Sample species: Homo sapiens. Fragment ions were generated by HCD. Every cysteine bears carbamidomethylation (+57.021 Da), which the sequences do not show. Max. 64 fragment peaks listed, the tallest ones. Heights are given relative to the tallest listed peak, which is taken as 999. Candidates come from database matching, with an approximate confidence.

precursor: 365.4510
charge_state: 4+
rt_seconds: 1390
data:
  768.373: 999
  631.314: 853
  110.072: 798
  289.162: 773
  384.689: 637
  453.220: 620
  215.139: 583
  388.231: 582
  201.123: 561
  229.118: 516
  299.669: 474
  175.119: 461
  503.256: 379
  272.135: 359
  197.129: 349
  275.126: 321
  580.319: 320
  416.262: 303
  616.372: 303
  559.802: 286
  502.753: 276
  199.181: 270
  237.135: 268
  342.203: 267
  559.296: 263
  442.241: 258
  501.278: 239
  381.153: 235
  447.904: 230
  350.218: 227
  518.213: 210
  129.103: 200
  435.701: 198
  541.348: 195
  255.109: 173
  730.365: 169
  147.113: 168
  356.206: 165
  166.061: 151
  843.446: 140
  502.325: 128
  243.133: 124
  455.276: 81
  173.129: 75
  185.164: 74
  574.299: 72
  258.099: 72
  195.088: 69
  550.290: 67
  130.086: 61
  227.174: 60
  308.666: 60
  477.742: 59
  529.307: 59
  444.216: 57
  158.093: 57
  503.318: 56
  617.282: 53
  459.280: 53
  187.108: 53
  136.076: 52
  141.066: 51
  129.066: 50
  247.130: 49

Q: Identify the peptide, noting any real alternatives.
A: VELLVHHGADVNR
ID confidence: 0.99

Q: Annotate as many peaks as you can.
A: 175.119 = y1 +R | 289.162 = y2 +N | 388.231 = y3 +V | 503.256 = y4 +D | 574.299 = y5 +A | 631.314 = y6 +G | 768.373 = y7 +H | 384.689 = y7 2+ | 453.220 = y8 2+ +H | 502.753 = y9 2+ +V | 559.296 = y10 2+ +L | 229.118 = b2 +VE | 342.203 = b3 +L | 158.093 = y1-NH3 | 272.135 = y2-NH3 | 444.216 = y8-H2O 2+ | 550.290 = y10-H2O 2+ | 201.123 = a2 | 129.066 = int. GA | 195.088 = int. HG | 199.181 = int. LL-CO | 215.139 = int. EL-CO | 227.174 = int. LL | 237.135 = int. VH | 243.133 = int. EL | 247.130 = int. HH-CO | 275.126 = int. HH | 350.218 = int. LVH | 381.153 = int. HGAD | 110.072 = imm. H | 559.802 = y10 2+ isotope